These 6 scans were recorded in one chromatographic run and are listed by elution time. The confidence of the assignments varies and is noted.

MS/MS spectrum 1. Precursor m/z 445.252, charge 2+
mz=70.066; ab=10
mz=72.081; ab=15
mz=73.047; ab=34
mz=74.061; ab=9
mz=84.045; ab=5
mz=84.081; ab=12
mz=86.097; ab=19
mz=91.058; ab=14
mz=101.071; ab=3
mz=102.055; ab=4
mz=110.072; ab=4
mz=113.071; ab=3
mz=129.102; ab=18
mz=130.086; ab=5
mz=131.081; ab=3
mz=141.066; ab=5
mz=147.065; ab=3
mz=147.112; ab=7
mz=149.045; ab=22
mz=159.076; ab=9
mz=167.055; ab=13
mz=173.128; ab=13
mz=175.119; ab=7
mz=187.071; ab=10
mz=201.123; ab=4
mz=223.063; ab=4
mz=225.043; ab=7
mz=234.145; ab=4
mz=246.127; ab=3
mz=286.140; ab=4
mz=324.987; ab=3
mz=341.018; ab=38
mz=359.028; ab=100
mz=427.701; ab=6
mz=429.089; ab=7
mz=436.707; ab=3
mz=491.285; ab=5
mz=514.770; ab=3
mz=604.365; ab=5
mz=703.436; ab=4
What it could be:
* GEVIKESK (good)
Interpreted peaks:
mz=70.066; ab=10; label=unassigned
mz=72.081; ab=15; label=imm. V
mz=73.047; ab=34; label=unassigned
mz=74.061; ab=9; label=unassigned
mz=84.045; ab=5; label=imm. E-H2O
mz=84.081; ab=12; label=imm. K-NH3
mz=86.097; ab=19; label=imm. L/I
mz=91.058; ab=14; label=unassigned
mz=101.071; ab=3; label=unassigned
mz=102.055; ab=4; label=imm. E
mz=110.072; ab=4; label=unassigned
mz=113.071; ab=3; label=unassigned
mz=129.102; ab=18; label=y1-H2O
mz=130.086; ab=5; label=y1-NH3
mz=131.081; ab=3; label=unassigned
mz=141.066; ab=5; label=unassigned
mz=147.065; ab=3; label=unassigned
mz=147.112; ab=7; label=y1
mz=149.045; ab=22; label=unassigned
mz=159.076; ab=9; label=a2
mz=167.055; ab=13; label=unassigned
mz=173.128; ab=13; label=unassigned
mz=175.119; ab=7; label=unassigned
mz=187.071; ab=10; label=b2
mz=201.123; ab=4; label=unassigned
mz=223.063; ab=4; label=unassigned
mz=225.043; ab=7; label=unassigned
mz=234.145; ab=4; label=y2
mz=246.127; ab=3; label=unassigned
mz=286.140; ab=4; label=b3
mz=324.987; ab=3; label=unassigned
mz=341.018; ab=38; label=unassigned
mz=359.028; ab=100; label=unassigned
mz=427.701; ab=6; label=unassigned
mz=429.089; ab=7; label=unassigned
mz=436.707; ab=3; label=unassigned
mz=491.285; ab=5; label=y4
mz=514.770; ab=3; label=unassigned
mz=604.365; ab=5; label=y5
mz=703.436; ab=4; label=y6

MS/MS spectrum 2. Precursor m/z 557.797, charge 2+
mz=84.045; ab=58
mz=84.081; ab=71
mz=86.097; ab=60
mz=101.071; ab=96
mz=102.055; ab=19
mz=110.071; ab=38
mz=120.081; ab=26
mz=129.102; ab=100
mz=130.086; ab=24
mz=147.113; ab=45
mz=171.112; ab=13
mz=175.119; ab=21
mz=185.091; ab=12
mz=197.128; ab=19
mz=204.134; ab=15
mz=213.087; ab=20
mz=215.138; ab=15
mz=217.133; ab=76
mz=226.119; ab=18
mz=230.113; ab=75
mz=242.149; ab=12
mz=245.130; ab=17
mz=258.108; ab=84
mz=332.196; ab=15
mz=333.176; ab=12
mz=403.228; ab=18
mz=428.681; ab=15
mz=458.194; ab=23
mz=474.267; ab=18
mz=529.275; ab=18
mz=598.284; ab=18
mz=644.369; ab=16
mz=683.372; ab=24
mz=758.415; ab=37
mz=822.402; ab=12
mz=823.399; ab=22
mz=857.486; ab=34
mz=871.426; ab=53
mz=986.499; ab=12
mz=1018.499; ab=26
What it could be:
* (+57.02)-AEVNGLAAQGK (fair)
Interpreted peaks:
mz=84.045; ab=58; label=imm. E-H2O
mz=84.081; ab=71; label=imm. K-NH3
mz=86.097; ab=60; label=imm. L/I
mz=101.071; ab=96; label=a1
mz=102.055; ab=19; label=imm. E
mz=110.071; ab=38; label=unassigned
mz=120.081; ab=26; label=unassigned
mz=129.102; ab=100; label=y1-H2O
mz=130.086; ab=24; label=y1-NH3
mz=147.113; ab=45; label=y1
mz=171.112; ab=13; label=internal GL
mz=175.119; ab=21; label=unassigned
mz=185.091; ab=12; label=unassigned
mz=197.128; ab=19; label=unassigned
mz=204.134; ab=15; label=y2
mz=213.087; ab=20; label=unassigned
mz=215.138; ab=15; label=unassigned
mz=217.133; ab=76; label=unassigned
mz=226.119; ab=18; label=unassigned
mz=230.113; ab=75; label=a2
mz=242.149; ab=12; label=internal GLA
mz=245.130; ab=17; label=unassigned
mz=258.108; ab=84; label=b2
mz=332.196; ab=15; label=y3
mz=333.176; ab=12; label=unassigned
mz=403.228; ab=18; label=y4
mz=428.681; ab=15; label=unassigned
mz=458.194; ab=23; label=unassigned
mz=474.267; ab=18; label=y5
mz=529.275; ab=18; label=unassigned
mz=598.284; ab=18; label=unassigned
mz=644.369; ab=16; label=y7
mz=683.372; ab=24; label=unassigned
mz=758.415; ab=37; label=y8
mz=822.402; ab=12; label=unassigned
mz=823.399; ab=22; label=unassigned
mz=857.486; ab=34; label=y9
mz=871.426; ab=53; label=unassigned
mz=986.499; ab=12; label=unassigned
mz=1018.499; ab=26; label=unassigned

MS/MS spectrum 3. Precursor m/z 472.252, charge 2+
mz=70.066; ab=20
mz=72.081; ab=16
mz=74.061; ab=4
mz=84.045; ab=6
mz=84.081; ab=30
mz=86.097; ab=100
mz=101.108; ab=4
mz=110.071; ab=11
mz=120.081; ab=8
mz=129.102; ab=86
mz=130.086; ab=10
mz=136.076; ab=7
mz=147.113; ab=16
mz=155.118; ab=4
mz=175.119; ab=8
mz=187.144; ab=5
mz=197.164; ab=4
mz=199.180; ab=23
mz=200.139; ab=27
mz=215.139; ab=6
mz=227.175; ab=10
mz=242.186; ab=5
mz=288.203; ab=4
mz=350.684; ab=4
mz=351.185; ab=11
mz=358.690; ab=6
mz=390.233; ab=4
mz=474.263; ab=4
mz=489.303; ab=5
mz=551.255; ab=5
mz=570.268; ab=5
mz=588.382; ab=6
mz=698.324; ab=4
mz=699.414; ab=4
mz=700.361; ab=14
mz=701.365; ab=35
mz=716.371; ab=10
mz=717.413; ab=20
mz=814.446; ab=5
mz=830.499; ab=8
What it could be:
* (+57.02)-GIHDAFVK (tentative)
Interpreted peaks:
mz=70.066; ab=20; label=unassigned
mz=72.081; ab=16; label=imm. V
mz=74.061; ab=4; label=unassigned
mz=84.045; ab=6; label=unassigned
mz=84.081; ab=30; label=imm. K-NH3
mz=86.097; ab=100; label=imm. L/I
mz=101.108; ab=4; label=imm. K
mz=110.071; ab=11; label=imm. H
mz=120.081; ab=8; label=imm. F
mz=129.102; ab=86; label=y1-H2O
mz=130.086; ab=10; label=y1-NH3
mz=136.076; ab=7; label=unassigned
mz=147.113; ab=16; label=y1
mz=155.118; ab=4; label=unassigned
mz=175.119; ab=8; label=unassigned
mz=187.144; ab=5; label=unassigned
mz=197.164; ab=4; label=unassigned
mz=199.180; ab=23; label=unassigned
mz=200.139; ab=27; label=a2
mz=215.139; ab=6; label=unassigned
mz=227.175; ab=10; label=unassigned
mz=242.186; ab=5; label=unassigned
mz=288.203; ab=4; label=unassigned
mz=350.684; ab=4; label=unassigned
mz=351.185; ab=11; label=unassigned
mz=358.690; ab=6; label=y6^2
mz=390.233; ab=4; label=unassigned
mz=474.263; ab=4; label=unassigned
mz=489.303; ab=5; label=unassigned
mz=551.255; ab=5; label=b5
mz=570.268; ab=5; label=unassigned
mz=588.382; ab=6; label=unassigned
mz=698.324; ab=4; label=b6
mz=699.414; ab=4; label=unassigned
mz=700.361; ab=14; label=unassigned
mz=701.365; ab=35; label=unassigned
mz=716.371; ab=10; label=y6
mz=717.413; ab=20; label=unassigned
mz=814.446; ab=5; label=unassigned
mz=830.499; ab=8; label=unassigned

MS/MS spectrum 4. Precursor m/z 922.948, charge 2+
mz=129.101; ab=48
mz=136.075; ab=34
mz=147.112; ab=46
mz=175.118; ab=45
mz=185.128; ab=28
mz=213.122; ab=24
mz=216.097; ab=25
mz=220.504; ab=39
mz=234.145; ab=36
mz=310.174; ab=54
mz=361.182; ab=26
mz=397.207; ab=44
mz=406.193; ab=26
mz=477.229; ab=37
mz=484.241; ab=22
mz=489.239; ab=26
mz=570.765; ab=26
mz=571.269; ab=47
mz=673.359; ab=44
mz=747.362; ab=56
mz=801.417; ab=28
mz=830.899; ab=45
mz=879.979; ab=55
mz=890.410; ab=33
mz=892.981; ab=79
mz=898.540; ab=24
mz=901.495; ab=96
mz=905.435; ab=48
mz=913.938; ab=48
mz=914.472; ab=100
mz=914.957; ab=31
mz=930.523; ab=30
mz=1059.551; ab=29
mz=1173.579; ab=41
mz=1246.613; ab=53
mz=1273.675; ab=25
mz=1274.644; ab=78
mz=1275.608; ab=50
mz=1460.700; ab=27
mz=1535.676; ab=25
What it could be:
* LAAEDATN(+0.98)EKQALQGER (tentative)
* LAAEDATNEKQ(+0.98)ALQGER (speculative)
The fragments leave the site open.
Interpreted peaks (first sequence):
mz=129.101; ab=48; label=unassigned
mz=136.075; ab=34; label=unassigned
mz=147.112; ab=46; label=unassigned
mz=175.118; ab=45; label=y1
mz=185.128; ab=28; label=b2
mz=213.122; ab=24; label=unassigned
mz=216.097; ab=25; label=unassigned
mz=220.504; ab=39; label=unassigned
mz=234.145; ab=36; label=unassigned
mz=310.174; ab=54; label=unassigned
mz=361.182; ab=26; label=y3
mz=397.207; ab=44; label=unassigned
mz=406.193; ab=26; label=unassigned
mz=477.229; ab=37; label=unassigned
mz=484.241; ab=22; label=unassigned
mz=489.239; ab=26; label=y4
mz=570.765; ab=26; label=unassigned
mz=571.269; ab=47; label=b6
mz=673.359; ab=44; label=y6
mz=747.362; ab=56; label=unassigned
mz=801.417; ab=28; label=y7
mz=830.899; ab=45; label=unassigned
mz=879.979; ab=55; label=unassigned
mz=890.410; ab=33; label=unassigned
mz=892.981; ab=79; label=unassigned
mz=898.540; ab=24; label=unassigned
mz=901.495; ab=96; label=unassigned
mz=905.435; ab=48; label=unassigned
mz=913.938; ab=48; label=precursor-H2O^2
mz=914.472; ab=100; label=unassigned
mz=914.957; ab=31; label=unassigned
mz=930.523; ab=30; label=unassigned
mz=1059.551; ab=29; label=unassigned
mz=1173.579; ab=41; label=y10
mz=1246.613; ab=53; label=unassigned
mz=1273.675; ab=25; label=unassigned
mz=1274.644; ab=78; label=unassigned
mz=1275.608; ab=50; label=unassigned
mz=1460.700; ab=27; label=y13
mz=1535.676; ab=25; label=unassigned

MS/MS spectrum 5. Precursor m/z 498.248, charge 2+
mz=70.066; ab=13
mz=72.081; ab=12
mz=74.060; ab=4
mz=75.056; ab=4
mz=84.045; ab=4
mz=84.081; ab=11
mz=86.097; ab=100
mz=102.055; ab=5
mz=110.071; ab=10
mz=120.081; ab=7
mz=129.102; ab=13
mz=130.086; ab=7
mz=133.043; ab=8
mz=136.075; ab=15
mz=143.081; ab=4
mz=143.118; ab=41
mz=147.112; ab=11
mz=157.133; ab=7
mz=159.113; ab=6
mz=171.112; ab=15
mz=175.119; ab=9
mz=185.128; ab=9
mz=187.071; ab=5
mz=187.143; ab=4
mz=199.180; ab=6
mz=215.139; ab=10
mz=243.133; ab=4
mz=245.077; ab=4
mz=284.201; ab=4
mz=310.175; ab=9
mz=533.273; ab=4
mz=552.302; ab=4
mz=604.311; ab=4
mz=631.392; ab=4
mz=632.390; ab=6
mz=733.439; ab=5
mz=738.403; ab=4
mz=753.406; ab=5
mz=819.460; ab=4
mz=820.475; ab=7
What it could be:
* C(+57.02)PSVLEYK (fair)
Interpreted peaks:
mz=70.066; ab=13; label=imm. P
mz=72.081; ab=12; label=imm. V
mz=74.060; ab=4; label=unassigned
mz=75.056; ab=4; label=unassigned
mz=84.045; ab=4; label=imm. E-H2O
mz=84.081; ab=11; label=imm. K-NH3
mz=86.097; ab=100; label=imm. L/I
mz=102.055; ab=5; label=imm. E
mz=110.071; ab=10; label=unassigned
mz=120.081; ab=7; label=unassigned
mz=129.102; ab=13; label=y1-H2O
mz=130.086; ab=7; label=y1-NH3
mz=133.043; ab=8; label=a1
mz=136.075; ab=15; label=imm. Y
mz=143.081; ab=4; label=unassigned
mz=143.118; ab=41; label=unassigned
mz=147.112; ab=11; label=y1
mz=157.133; ab=7; label=unassigned
mz=159.113; ab=6; label=unassigned
mz=171.112; ab=15; label=unassigned
mz=175.119; ab=9; label=unassigned
mz=185.128; ab=9; label=unassigned
mz=187.071; ab=5; label=unassigned
mz=187.143; ab=4; label=unassigned
mz=199.180; ab=6; label=unassigned
mz=215.139; ab=10; label=internal LE-CO
mz=243.133; ab=4; label=internal LE
mz=245.077; ab=4; label=unassigned
mz=284.201; ab=4; label=unassigned
mz=310.175; ab=9; label=y2
mz=533.273; ab=4; label=unassigned
mz=552.302; ab=4; label=y4
mz=604.311; ab=4; label=unassigned
mz=631.392; ab=4; label=unassigned
mz=632.390; ab=6; label=unassigned
mz=733.439; ab=5; label=unassigned
mz=738.403; ab=4; label=y6
mz=753.406; ab=5; label=unassigned
mz=819.460; ab=4; label=unassigned
mz=820.475; ab=7; label=unassigned

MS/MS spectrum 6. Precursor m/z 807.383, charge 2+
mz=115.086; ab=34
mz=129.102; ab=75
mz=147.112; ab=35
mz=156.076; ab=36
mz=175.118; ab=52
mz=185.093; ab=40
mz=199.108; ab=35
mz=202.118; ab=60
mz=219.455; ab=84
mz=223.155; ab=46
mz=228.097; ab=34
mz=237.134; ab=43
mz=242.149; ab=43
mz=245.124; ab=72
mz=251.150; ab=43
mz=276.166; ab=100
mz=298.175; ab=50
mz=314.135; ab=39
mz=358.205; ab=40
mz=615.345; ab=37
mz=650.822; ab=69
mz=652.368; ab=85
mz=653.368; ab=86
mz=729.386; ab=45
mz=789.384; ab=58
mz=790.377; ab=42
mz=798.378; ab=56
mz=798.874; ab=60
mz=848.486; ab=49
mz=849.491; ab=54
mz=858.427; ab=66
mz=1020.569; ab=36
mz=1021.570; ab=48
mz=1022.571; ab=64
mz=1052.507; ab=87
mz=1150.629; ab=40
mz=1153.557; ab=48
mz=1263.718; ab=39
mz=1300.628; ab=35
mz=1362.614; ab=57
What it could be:
* SPEFTH(+57.02)ENPLETR (fair)
Interpreted peaks:
mz=115.086; ab=34; label=unassigned
mz=129.102; ab=75; label=unassigned
mz=147.112; ab=35; label=unassigned
mz=156.076; ab=36; label=unassigned
mz=175.118; ab=52; label=y1
mz=185.093; ab=40; label=b2
mz=199.108; ab=35; label=unassigned
mz=202.118; ab=60; label=unassigned
mz=219.455; ab=84; label=unassigned
mz=223.155; ab=46; label=unassigned
mz=228.097; ab=34; label=unassigned
mz=237.134; ab=43; label=unassigned
mz=242.149; ab=43; label=unassigned
mz=245.124; ab=72; label=unassigned
mz=251.150; ab=43; label=unassigned
mz=276.166; ab=100; label=y2
mz=298.175; ab=50; label=unassigned
mz=314.135; ab=39; label=b3
mz=358.205; ab=40; label=unassigned
mz=615.345; ab=37; label=y5
mz=650.822; ab=69; label=y10^2
mz=652.368; ab=85; label=unassigned
mz=653.368; ab=86; label=unassigned
mz=729.386; ab=45; label=y6
mz=789.384; ab=58; label=unassigned
mz=790.377; ab=42; label=unassigned
mz=798.378; ab=56; label=precursor-H2O^2
mz=798.874; ab=60; label=precursor-NH3^2
mz=848.486; ab=49; label=unassigned
mz=849.491; ab=54; label=unassigned
mz=858.427; ab=66; label=y7
mz=1020.569; ab=36; label=unassigned
mz=1021.570; ab=48; label=unassigned
mz=1022.571; ab=64; label=unassigned
mz=1052.507; ab=87; label=y8
mz=1150.629; ab=40; label=unassigned
mz=1153.557; ab=48; label=y9
mz=1263.718; ab=39; label=unassigned
mz=1300.628; ab=35; label=y10
mz=1362.614; ab=57; label=unassigned

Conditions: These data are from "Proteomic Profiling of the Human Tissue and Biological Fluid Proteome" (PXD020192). Taxonomy: Homo sapiens. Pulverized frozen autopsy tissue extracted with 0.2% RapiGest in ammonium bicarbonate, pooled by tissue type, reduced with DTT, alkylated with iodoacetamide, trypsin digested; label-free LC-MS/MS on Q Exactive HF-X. Sample details: material: medulla oblongata; clinical group: normal. The proteins were cleaved with trypsin. The fragments were produced by HCD.